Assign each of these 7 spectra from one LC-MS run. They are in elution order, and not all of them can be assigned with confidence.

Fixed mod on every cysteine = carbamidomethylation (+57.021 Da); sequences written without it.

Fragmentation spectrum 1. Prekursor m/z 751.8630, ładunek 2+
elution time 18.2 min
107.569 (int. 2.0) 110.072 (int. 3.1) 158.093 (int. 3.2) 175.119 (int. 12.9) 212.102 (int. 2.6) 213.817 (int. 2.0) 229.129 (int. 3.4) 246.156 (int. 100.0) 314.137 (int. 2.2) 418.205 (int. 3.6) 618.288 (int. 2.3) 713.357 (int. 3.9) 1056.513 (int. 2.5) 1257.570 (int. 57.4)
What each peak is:
* 158.09 = y1-NH3
* 175.12 = y1
* 212.10 = b3-H2O
* 229.13 = y2-NH3
* 246.16 = y2
* 418.21 = y4
* 618.29 = y6
* 1056.51 = y10-NH3
* 1257.57 = b13
Match: ASAEADAIRAEGDAR (confidence 0.90)
Monoisotopic mass: 1501.7121 Da
Precursor mass error: -0.4 ppm
Matched intensity: 93%
Bond coverage: 4 of 14
Order taken from the database: A1-R9, A10-E11, G12-D13

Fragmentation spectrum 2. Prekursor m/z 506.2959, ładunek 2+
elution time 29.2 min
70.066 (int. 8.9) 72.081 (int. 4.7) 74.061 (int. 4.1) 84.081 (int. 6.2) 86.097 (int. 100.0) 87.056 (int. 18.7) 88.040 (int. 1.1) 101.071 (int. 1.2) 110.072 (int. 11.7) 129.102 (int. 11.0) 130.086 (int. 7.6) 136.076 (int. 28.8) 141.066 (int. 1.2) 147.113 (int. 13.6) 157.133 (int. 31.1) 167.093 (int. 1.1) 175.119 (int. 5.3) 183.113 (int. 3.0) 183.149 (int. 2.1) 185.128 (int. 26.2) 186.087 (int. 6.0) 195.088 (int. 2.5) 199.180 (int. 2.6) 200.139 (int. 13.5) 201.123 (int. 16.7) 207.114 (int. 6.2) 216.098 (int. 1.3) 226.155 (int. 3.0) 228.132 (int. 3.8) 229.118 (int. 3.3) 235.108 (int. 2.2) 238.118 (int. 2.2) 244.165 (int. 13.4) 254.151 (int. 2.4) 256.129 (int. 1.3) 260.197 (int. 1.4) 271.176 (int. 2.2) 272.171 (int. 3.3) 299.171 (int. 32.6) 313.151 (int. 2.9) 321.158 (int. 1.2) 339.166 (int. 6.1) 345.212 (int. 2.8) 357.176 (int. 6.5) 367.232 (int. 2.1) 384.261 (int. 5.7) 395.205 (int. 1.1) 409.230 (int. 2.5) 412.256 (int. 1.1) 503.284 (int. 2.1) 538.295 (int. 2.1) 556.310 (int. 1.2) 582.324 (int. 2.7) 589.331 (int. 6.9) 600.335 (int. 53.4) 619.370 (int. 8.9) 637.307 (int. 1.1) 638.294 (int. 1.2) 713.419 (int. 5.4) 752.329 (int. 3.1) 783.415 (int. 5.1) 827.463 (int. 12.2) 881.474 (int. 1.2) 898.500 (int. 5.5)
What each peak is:
* 70.07 = immonium P
* 74.06 = immonium T
* 84.08 = immonium K-NH3
* 86.10 = immonium L/I
* 87.06 = immonium N
* 129.10 = y1-H2O
* 130.09 = y1-NH3
* 147.11 = y1
* 157.13 = a2
* 185.13 = b2
* 186.09 = int(AN)
* 200.14 = int(NL-CO)
* 226.16 = y2-H2O
* 228.13 = int(NL)
* 238.12 = int(PGT-H2O)
* 244.17 = y2
* 256.13 = int(PGT)
* 271.18 = a3
* 299.17 = b3
* 345.21 = y3
* 357.18 = int(PGTT)
* 384.26 = a4
* 412.26 = b4
* 503.28 = y5
* 582.32 = y6-H2O
* 600.34 = y6
* 713.42 = y7
* 827.46 = y8
* 881.47 = y9-NH3
* 898.50 = y9
Match: LANLPGTTPK (confidence 0.99)
Monoisotopic mass: 1010.5760 Da
Precursor mass error: +1.2 ppm
Matched intensity: 73%
Bond coverage: 8 of 9
Order taken from the database: G6-T7

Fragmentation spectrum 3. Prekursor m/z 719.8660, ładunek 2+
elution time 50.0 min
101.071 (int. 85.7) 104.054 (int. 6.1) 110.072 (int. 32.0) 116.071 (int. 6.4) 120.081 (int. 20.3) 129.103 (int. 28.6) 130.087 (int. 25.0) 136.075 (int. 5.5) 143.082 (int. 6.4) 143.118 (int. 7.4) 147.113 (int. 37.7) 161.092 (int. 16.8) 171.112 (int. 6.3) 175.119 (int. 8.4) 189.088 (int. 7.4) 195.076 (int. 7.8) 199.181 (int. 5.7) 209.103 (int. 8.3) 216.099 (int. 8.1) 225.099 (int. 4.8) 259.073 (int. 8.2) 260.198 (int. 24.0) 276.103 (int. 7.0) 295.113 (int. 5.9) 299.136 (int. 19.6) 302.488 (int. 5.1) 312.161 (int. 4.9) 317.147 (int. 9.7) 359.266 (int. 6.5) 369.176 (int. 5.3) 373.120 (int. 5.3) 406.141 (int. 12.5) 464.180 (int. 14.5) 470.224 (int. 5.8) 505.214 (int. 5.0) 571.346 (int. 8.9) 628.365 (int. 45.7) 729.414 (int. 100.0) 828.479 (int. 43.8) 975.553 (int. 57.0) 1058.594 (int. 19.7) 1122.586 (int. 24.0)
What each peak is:
* 101.07 = immonium Q
* 104.05 = immonium M
* 120.08 = immonium F
* 129.10 = y1-H2O
* 130.09 = y1-NH3
* 147.11 = y1
* 161.09 = a2
* 189.09 = b2
* 216.10 = int(SQ)
* 260.20 = y2
* 276.10 = int(QM(+15.99))
* 295.11 = int(M(+15.99)F)
* 299.14 = b3-H2O
* 317.15 = b3
* 359.27 = y3
* 369.18 = int(GPDV)
* 464.18 = b4
* 571.35 = y5
* 628.37 = y6
* 729.41 = y7
* 828.48 = y8
* 975.55 = y9
* 1058.59 = y10-CH4SO
* 1122.59 = y10
Match: TSQM(+15.99)FVTGPDVIK (confidence 0.99)
Monoisotopic mass: 1437.7174 Da
Precursor mass error: +0.1 ppm
Matched intensity: 81%
Bond coverage: 10 of 12
Order taken from the database: T1-S2, P9-D10

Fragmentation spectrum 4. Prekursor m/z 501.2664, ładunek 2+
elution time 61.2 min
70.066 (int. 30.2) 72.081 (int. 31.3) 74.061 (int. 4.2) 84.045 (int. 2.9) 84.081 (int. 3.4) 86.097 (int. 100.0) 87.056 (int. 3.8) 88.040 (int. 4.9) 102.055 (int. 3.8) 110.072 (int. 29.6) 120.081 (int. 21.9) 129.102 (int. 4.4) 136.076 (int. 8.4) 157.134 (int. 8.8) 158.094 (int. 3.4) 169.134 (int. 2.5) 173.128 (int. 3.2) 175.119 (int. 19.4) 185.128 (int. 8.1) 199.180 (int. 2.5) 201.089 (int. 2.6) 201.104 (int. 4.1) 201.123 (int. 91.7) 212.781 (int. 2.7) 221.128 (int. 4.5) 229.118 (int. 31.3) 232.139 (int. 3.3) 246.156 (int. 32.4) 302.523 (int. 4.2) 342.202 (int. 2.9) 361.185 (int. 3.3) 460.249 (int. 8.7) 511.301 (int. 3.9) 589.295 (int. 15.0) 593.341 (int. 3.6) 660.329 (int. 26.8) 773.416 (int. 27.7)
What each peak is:
* 72.08 = immonium V
* 84.05 = immonium E-H2O
* 86.10 = immonium L/I
* 88.04 = a1
* 102.06 = immonium E
* 157.13 = int(LA-CO)
* 158.09 = y1-NH3
* 175.12 = y1
* 185.13 = int(LA)
* 201.09 = int(AE)
* 201.12 = a2
* 229.12 = b2
* 246.16 = y2
* 342.20 = b3
* 361.19 = y3
* 460.25 = y4
* 589.30 = y5
* 660.33 = y6
* 773.42 = y7
Match: DILAEVDAR (confidence 0.65); or DLLAEVDAR (confidence 0.30)
Leucine and isoleucine cannot be told apart here.

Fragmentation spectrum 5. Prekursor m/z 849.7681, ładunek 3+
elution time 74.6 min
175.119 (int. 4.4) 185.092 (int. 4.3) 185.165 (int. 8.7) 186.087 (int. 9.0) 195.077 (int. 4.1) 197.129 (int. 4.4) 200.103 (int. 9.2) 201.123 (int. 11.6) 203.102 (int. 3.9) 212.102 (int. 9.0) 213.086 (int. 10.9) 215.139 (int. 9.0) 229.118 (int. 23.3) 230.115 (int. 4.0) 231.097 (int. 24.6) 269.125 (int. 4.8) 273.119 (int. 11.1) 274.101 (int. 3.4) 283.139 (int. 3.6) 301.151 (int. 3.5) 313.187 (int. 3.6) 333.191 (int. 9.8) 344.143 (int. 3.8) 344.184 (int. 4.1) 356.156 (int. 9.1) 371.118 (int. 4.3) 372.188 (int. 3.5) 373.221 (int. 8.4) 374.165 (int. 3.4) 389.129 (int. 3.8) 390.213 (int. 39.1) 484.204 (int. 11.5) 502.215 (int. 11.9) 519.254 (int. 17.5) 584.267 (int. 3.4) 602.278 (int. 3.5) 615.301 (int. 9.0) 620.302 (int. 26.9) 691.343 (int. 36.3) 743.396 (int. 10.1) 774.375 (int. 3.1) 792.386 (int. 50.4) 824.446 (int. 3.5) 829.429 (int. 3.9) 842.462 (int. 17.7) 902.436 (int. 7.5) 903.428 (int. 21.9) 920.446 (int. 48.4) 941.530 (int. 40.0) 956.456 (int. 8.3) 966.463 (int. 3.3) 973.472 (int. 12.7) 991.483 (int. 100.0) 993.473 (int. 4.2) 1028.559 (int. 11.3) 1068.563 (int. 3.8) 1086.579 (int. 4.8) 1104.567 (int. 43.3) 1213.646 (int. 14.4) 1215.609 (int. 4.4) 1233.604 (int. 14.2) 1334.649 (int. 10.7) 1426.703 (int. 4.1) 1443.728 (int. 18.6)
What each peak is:
* 186.09 = int(GQ)
* 197.13 = int(TL-H2O)
* 200.10 = int(AQ)
* 201.12 = a2
* 203.10 = int(TE-CO)
* 212.10 = int(QT-H2O)
* 213.09 = int(TE-H2O)
* 215.14 = int(TL)
* 229.12 = b2
* 230.12 = int(QT)
* 231.10 = int(TE)
* 273.12 = int(SGQ)
* 274.10 = int(DGT)
* 283.14 = int(AQT-H2O)
* 301.15 = int(AQT)
* 313.19 = int(IAQ)
* 333.19 = y2
* 344.14 = b3
* 344.18 = int(TEI)
* 372.19 = int(VSGQ)
* 374.17 = int(SGQT)
* 389.13 = int(DDGT)
* 390.21 = y3
* 484.20 = b5-H2O
* 502.22 = b5
* 519.25 = y4
* 615.30 = b6
* 620.30 = y5
* 691.34 = y6
* 743.40 = b7
* 774.38 = y7-H2O
* 792.39 = y7
* 824.45 = b8-H2O
* 842.46 = b8
* 902.44 = y8-H2O
* 903.43 = y8-NH3
* 920.45 = y8
* 941.53 = b9
* 973.47 = y9-H2O
* 991.48 = y9
* 1028.56 = b10
* 1068.56 = b11-NH3
* 1104.57 = y10
* 1213.65 = b12
* 1215.61 = y11-H2O
* 1233.60 = y11
* 1334.65 = y12
* 1426.70 = b14-NH3
* 1443.73 = b14
Match: IDDGTLKVVSGQTEIAQTATEGWK (confidence 0.99)
Monoisotopic mass: 2546.2864 Da
Precursor mass error: -1.5 ppm
Matched intensity: 91%
Bond coverage: 19 of 23
Order taken from the database: I1-D2, G4-T5, G11-Q12, W23-K24

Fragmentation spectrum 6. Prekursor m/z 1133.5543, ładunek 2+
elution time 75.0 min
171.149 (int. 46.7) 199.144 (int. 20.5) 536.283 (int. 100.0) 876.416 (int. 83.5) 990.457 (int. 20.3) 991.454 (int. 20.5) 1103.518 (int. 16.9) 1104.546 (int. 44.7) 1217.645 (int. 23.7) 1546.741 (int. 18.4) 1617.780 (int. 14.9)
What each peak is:
* 171.15 = a2
* 199.14 = b2
* 536.28 = y4
* 876.42 = y7
* 991.45 = y8
* 1104.55 = y9
* 1546.74 = y13
* 1617.78 = y14
Match: VVEYGTADDVILDPQDPYTR (confidence 0.90)
Monoisotopic mass: 2265.0801 Da
Precursor mass error: +6.1 ppm
Matched intensity: 85%
Bond coverage: 7 of 19
Order taken from the database: E3-T6, D8-I11, P14-D16, P17-R20

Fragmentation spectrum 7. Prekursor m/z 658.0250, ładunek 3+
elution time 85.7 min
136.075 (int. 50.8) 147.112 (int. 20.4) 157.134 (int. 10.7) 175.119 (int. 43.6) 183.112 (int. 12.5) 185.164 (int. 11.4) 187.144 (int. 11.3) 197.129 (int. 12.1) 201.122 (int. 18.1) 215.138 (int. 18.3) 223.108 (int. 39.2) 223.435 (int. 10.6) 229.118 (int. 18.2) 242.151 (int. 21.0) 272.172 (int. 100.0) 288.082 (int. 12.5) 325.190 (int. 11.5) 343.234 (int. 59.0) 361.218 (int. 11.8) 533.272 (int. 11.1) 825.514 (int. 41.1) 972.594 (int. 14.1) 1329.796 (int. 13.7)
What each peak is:
* 175.12 = y1
* 201.12 = a2
* 229.12 = b2
* 288.08 = int(DGD)
* 361.22 = y3
* 533.27 = y5
Match: IDGDIEVTLLEIKGDSVR (confidence 0.90)
Monoisotopic mass: 1971.0524 Da
Precursor mass error: +0.4 ppm
Matched intensity: 20%
Bond coverage: 4 of 17
Order taken from the database: I1-D2, G3-K13, G14-D15, S16-V17

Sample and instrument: The analysed material came from Microbacterium sp. Experimental condition: strain: HG3. Cleaved with trypsin. Instrument used: Q Exactive HF.